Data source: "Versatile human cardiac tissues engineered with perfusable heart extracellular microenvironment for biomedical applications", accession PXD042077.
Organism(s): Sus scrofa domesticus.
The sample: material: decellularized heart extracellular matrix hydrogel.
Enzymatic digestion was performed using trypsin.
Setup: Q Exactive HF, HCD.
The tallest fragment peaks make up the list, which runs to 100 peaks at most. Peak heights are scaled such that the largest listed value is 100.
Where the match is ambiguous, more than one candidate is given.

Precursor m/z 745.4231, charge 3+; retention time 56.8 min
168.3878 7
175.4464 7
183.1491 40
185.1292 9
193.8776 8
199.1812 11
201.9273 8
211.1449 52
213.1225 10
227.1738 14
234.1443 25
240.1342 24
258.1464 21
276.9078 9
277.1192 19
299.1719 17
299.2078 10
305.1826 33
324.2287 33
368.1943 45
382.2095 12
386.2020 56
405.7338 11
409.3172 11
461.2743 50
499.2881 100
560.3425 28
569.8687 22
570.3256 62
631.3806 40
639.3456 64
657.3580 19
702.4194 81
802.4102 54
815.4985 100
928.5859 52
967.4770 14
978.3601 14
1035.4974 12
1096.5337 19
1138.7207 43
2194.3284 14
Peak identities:
| m/z | ion |
|---|---|
| 183.1491 | internal-PL-CO |
| 185.1292 | internal-LA |
| 199.1812 | internal-LI-CO |
| 211.1449 | internal-PL |
| 227.1738 | internal-LI |
| 234.1443 | y2 |
| 240.1342 | b2-H2O |
| 258.1464 | b2 |
| 277.1192 | internal-FE |
| 299.1719 | internal-AAVG |
| 305.1826 | y3 |
| 324.2287 | internal-PLI |
| 368.1943 | b3-H2O |
| 386.2020 | b3 |
| 461.2743 | y5 |
| 499.2881 | b4 |
| 560.3425 | y6 |
| 569.8687 | y12 2+ |
| 570.3256 | b5 |
| 631.3806 | y7 |
| 639.3456 | b6-H2O |
| 657.3580 | b6 |
| 702.4194 | y8 |
| 802.4102 | b7-H2O |
| 815.4985 | y9 |
| 928.5859 | y10 |
| 967.4770 | b8 |
| 1096.5337 | b9 |
| 1138.7207 | y12 |
Plausible peptides: {"[Carbamidomethyl]-VTQLASYFEPLILAAVGVASK": "moderate"}